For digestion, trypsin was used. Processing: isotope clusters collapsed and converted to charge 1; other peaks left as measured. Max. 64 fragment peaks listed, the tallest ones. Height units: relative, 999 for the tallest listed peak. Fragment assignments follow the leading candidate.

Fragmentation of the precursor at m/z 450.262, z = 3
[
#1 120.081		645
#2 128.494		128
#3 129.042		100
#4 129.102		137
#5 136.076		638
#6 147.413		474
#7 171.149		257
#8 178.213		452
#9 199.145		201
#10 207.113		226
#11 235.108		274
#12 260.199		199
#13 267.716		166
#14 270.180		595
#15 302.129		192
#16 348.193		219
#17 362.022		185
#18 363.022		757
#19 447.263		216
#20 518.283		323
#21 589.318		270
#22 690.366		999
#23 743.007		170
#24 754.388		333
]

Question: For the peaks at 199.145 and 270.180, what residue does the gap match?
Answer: Observed 71.035, residue mass 71.037, matched to alanine (A).

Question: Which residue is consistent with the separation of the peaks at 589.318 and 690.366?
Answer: The gap comes to 101.048. The residue that fits is threonine (T), residue mass 101.048.

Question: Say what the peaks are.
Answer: 260.20 y2; 518.28 y4; 589.32 y5; 690.37 y6; 199.15 b2; 270.18 b3; 129.10 y1-H2O; 171.15 a2; 207.11 internal AY-CO; 235.11 internal AY; 348.19 internal AYL; 447.26 internal VAYL; 136.08 imm. Y

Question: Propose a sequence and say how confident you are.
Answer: VVAYLLTAEELK - 0.99

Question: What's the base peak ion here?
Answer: The ion y6 accounts for m/z 690.366: the last 6 residues (TAEELK), charge 1+.

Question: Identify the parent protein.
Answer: Uncharacterized protein LOC113495271 (LOC113495271, A0A7E5VN28, Trichoplusia ni), residues 367 to 378.

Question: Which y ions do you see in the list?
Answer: y2, y4, y5 and y6.